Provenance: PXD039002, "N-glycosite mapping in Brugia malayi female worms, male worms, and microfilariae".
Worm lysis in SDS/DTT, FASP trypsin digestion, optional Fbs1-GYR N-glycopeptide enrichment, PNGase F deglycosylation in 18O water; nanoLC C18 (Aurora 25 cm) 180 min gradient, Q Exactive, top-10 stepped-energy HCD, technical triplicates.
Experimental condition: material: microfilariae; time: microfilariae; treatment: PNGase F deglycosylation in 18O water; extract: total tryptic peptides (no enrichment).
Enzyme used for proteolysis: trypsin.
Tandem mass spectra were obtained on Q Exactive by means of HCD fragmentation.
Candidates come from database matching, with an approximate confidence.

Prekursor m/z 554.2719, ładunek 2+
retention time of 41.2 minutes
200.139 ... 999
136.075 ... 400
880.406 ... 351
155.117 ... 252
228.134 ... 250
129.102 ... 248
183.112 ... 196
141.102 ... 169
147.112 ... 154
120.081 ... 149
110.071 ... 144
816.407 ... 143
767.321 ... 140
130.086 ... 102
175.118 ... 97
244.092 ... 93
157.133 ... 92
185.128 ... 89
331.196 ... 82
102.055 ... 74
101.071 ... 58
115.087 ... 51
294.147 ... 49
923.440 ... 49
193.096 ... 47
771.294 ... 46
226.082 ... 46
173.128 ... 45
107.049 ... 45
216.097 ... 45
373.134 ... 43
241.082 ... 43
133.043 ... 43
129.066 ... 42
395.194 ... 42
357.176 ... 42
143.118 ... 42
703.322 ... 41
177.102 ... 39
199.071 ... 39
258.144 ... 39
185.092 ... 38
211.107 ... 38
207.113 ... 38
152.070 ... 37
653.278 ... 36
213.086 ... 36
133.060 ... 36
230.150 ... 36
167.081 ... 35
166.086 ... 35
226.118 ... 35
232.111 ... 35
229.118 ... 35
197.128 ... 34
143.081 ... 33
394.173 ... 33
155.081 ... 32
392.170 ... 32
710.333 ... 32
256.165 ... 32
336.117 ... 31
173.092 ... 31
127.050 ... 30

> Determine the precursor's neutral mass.
The neutral mass is 1106.529 Da, from (m/z − 1.00728) × 2.

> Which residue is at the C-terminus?
K, that is, lysine.

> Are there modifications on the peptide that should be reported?
Yes. To report: oxidation on M8.

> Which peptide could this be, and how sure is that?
{"NIINEETM[Oxidation]K": "near certain, 99%"}

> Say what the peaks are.
mz,ion
102.06,imm. E
129.10,y1-H2O
130.09,y1-NH3
147.11,y1
200.14,a2
211.11,b2-NH3
228.13,b2
230.15,y2-CH4SO
294.15,y2
331.20,y3-CH4SO
357.18,int(INE)
373.13,int(NEE)
395.19,y3
653.28,y5
703.32,y6-CH4SO
767.32,y6
816.41,y7-CH4SO
880.41,y7

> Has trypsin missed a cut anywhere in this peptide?
None were missed.

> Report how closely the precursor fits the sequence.
Compared with the calculated m/z (554.2712), the error amounts to +1.3 ppm.